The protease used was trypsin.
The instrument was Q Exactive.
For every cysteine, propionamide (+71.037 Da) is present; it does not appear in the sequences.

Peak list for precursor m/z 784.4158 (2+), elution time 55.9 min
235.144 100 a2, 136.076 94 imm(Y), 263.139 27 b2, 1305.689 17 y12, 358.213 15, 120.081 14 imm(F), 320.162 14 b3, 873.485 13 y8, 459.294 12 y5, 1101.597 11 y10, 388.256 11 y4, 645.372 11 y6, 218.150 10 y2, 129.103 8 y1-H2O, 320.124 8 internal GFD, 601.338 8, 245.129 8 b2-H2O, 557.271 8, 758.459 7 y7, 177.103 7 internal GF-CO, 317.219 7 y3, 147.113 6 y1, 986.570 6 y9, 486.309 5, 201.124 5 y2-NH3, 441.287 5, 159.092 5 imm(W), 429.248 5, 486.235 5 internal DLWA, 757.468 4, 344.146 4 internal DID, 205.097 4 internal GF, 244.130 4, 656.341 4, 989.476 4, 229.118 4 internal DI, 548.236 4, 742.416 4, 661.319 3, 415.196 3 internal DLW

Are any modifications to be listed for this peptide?
The answer is no.

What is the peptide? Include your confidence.
YVGFDIDLWAAVAK
Est. probability: 0.99

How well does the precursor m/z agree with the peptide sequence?
From the calculated m/z, 784.4114, an error of +5.6 ppm follows.

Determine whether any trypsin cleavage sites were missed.
No missed sites.